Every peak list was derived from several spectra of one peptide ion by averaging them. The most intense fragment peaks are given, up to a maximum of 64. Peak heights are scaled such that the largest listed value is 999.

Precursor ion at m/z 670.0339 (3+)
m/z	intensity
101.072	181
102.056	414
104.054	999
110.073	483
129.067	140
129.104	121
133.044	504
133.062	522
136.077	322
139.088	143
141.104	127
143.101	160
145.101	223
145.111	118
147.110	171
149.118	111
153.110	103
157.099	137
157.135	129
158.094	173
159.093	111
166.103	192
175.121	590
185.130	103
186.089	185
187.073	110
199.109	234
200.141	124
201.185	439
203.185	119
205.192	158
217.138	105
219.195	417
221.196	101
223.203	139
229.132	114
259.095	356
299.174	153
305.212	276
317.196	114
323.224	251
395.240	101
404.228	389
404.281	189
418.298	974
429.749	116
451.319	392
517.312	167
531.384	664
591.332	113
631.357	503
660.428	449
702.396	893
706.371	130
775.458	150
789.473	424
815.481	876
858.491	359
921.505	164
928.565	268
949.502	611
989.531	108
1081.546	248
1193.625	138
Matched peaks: 175.121 y_1 +R; 317.196 y_3 +AA; 404.228 y_4 +S; 517.312 y_5 +I; 631.357 y_6 +N; 702.396 y_7 +A; 815.481 y_8 +L; 928.565 y_9 +I; 418.298 b_1 +[iTRAQ8plex]-L; 531.384 b_2 +I; 660.428 b_3 +E; 789.473 b_4 +E; 949.502 b_5 +C[Carbamidomethyl]; 1193.625 b_7 +MI; 158.094 y_1-NH3; 229.132 y_2-NH3; 921.505 a_5; 157.135 LA-CO internal; 185.130 LA internal; 186.089 AN internal; 259.095 EE internal; 299.174 LAN internal; 102.056 E immonium; 104.054 M immonium; 133.044 C(cam) immonium; 305.212 cleaved tag
Candidate sequences:
#1 [iTRAQ8plex]-LIEEC[Carbamidomethyl]MILANISAAR (99%)
Modified residues: an iTRAQ 8-plex tag on the N-terminus and carbamidomethylation on C5
Formula: C79[13C]7H150N23[15N]O26S2
Monoisotopic mass: 2007.0800 Da
Intensity explained: 59%
Bonds covered: 13 of 14
Source protein: Ribonuclease R (rnr, P21499)
Residues the ladder does not order: none

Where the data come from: The origin of the sample is Escherichia coli. Fragmentation by HCD.